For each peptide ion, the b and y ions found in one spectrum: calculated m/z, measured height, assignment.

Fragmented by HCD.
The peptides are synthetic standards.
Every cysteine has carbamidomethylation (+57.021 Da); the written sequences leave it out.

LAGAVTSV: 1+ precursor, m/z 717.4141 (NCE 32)
118.086 = 1 = y1
185.128 = 11 = b2
205.118 = 16 = y2
242.150 = 47 = b3
306.166 = 16 = y3
313.187 = 100 = b4
405.234 = 6 = y4
412.255 = 26 = b5
513.303 = 10 = b6
533.293 = 2 = y6
600.335 = 5 = b7
604.330 = 1 = y7

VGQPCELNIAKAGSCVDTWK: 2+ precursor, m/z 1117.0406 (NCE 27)
285.156 = 7 = b3
333.192 = 13 = y2
434.240 = 29 = y3
549.267 = 11 = y4
671.282 = 7 = b6
784.366 = 7 = b7
895.398 = 5 = y7
898.409 = 7 = b8
950.948 = 8 = b18(2+)
952.419 = 20 = y8
974.966 = 100 = y17(2+)
1011.493 = 15 = b9
1023.456 = 24 = y9
1038.996 = 5 = y18(2+)
1043.988 = 6 = b19(2+)
1067.506 = 7 = y19(2+)
1082.530 = 7 = b10
1151.551 = 16 = y10
1210.625 = 7 = b11
1222.589 = 24 = y11
1281.662 = 12 = b12
1335.673 = 8 = y12
1449.715 = 14 = y13
1562.800 = 12 = y14
1684.815 = 6 = b16
1799.841 = 9 = b17

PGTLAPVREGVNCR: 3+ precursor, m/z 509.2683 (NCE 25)
155.081 = 14 = b2
256.129 = 14 = b3
369.213 = 3 = b4
440.250 = 7 = b5
543.777 = 52 = y9(2+)
579.296 = 55 = y10(2+)
635.838 = 38 = y11(2+)
686.362 = 52 = y12(2+)
714.872 = 100 = y13(2+)

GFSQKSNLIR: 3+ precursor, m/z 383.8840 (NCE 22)
175.119 = 2 = y1
205.097 = 10 = b2
288.203 = 5 = y2
365.732 = 7 = y6(2+)
401.287 = 3 = y3
429.761 = 3 = y7(2+)
473.277 = 100 = y8(2+)
515.330 = 2 = y4
602.362 = 9 = y5
730.457 = 8 = y6

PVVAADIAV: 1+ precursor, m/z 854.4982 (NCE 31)
197.128 = 44 = b2
296.197 = 64 = b3
367.234 = 43 = b4
438.271 = 21 = b5
553.298 = 100 = b6
666.382 = 16 = b7
737.419 = 6 = b8

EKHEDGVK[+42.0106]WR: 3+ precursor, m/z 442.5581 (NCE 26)
175.119 = 9 = y1
181.103 = 2 = y2(2+)
258.145 = 2 = b2
266.156 = 20 = y3(2+)
315.690 = 4 = y4(2+)
320.140 = 4 = b5(2+)
344.200 = 2 = y5(2+)
361.198 = 47 = y2
395.204 = 1 = b3
398.185 = 3 = b7(2+)
483.238 = 2 = b8(2+)
524.246 = 2 = b4
531.304 = 100 = y3
534.765 = 7 = y8(2+)
598.812 = 2 = y9(2+)
630.372 = 7 = y4
639.273 = 2 = b5
687.394 = 15 = y5
696.295 = 5 = b6
795.363 = 5 = b7
802.421 = 4 = y6
931.463 = 1 = y7

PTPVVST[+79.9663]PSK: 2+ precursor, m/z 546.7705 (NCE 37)
147.113 = 77 = y1
199.108 = 100 = b2
234.145 = 14 = y2
331.198 = 76 = y3
447.720 = 38 = y8(2+)
599.244 = 28 = y5
698.312 = 72 = y6
797.380 = 40 = y7
894.433 = 64 = y8

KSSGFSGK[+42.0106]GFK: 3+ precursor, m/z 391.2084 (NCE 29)
147.113 = 45 = y1
216.134 = 7 = b2
261.158 = 13 = y4(2+)
289.668 = 8 = y5(2+)
294.181 = 21 = y2
303.166 = 4 = b3
333.184 = 15 = y6(2+)
351.203 = 83 = y3
360.188 = 62 = b4
507.256 = 40 = b5
521.308 = 42 = y4
578.330 = 100 = y5
594.288 = 2 = b6
651.310 = 4 = b7
665.362 = 77 = y6